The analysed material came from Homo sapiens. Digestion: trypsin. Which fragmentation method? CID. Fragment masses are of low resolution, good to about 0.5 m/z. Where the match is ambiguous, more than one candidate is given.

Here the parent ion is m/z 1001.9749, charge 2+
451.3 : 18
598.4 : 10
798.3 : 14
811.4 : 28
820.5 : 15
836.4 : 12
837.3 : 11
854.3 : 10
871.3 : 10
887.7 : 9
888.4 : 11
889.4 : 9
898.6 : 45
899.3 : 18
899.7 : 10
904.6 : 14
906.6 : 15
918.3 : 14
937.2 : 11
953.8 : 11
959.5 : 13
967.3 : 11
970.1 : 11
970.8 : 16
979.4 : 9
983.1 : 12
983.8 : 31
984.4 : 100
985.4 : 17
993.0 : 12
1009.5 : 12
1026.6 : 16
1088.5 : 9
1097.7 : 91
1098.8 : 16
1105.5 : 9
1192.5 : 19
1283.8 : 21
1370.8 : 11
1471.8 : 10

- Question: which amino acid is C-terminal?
  Residue: lysine (K).

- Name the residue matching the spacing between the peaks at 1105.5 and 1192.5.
  The step is 87.0; serine (S) has residue mass 87.0 and matches it.

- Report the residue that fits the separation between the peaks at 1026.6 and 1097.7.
  The gap amounts to 71.1; the matching residue is alanine (A) at residue mass 71.0.

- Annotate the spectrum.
  451.3 (y1 +K[+304.2071]), 811.4 (y5), 898.6 (y6 +S), 1026.6 (y7 +Q), 1097.7 (y8 +A), 1283.8 (y10 +SV), 1370.8 (y11 +S), 1471.8 (y12 +T), 906.6 (b9), 1105.5 (b11 +AQ), 1192.5 (b12 +S), 888.4 (b9-H2O), 959.5 (b10-H2O), 1088.5 (b11-NH3), 993.0 (parent-H2O 2+), 1098.8 (y8 M+1)

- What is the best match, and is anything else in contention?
  SNNSETSSVAQSGSESK[+304.2071], probability 99%